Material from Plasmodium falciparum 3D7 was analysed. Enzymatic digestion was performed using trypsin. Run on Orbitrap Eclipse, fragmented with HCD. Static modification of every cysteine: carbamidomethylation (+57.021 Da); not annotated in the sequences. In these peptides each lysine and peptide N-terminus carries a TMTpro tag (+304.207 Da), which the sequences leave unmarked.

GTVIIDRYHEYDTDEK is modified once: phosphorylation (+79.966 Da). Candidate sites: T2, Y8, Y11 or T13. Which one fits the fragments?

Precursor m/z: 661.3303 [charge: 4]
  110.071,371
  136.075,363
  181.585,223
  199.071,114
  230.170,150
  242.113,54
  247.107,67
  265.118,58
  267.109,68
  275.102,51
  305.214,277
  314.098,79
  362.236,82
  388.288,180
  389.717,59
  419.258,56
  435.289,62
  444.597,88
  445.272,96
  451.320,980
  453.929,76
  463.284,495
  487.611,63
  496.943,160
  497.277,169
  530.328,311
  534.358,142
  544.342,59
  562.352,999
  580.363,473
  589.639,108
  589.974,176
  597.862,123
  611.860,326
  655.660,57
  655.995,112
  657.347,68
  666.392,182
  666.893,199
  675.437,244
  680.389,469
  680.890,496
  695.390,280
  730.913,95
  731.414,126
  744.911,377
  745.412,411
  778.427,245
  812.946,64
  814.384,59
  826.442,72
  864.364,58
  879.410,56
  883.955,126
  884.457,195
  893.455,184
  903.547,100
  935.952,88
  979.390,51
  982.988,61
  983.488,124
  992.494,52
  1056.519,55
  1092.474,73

The position is T13, as in GTVIIDRYHEYDT(ph)DEK. It is T13, and not Y11, that fits b12^3 at 589.639, b11^2 at 826.442 and b12^2 at 883.955. A modification at T13 accounts for b8^2 at 611.860, b9^2 at 680.389 and b10^2 at 744.911, whereas one at Y8 does not. The modification must be on T13, not on T2, to fit b2 at 463.284, b9^2 at 680.389 and b10^2 at 744.911.

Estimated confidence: 99%
Fragment annotation:
ion	m/z
H immonium	110.071
Y immonium	136.075
HE internal	267.109
whole tag	305.214
b1	362.236
y4-98^2	389.717
a2	435.289
b2-18	445.272
y1	451.320
b9^3	453.929
b2	463.284
b10^3	496.943
b10^3 M+1	497.277
b7^2	530.328
a3	534.358
b3-18	544.342
b3	562.352
y2	580.363
b12^3	589.639
b12^3 M+1	589.974
b8^2	611.860
b4	675.437
b9^2	680.389
b9^2 M+1	680.890
y3	695.390
b10^2	744.911
b10^2 M+1	745.412
y4-98	778.427
b11^2	826.442
b12^2	883.955
b12^2 M+1	884.457
y5-98	893.455
b6	903.547
b14-98^2	982.988
b14-98^2 M+1	983.488
y6-98	1056.519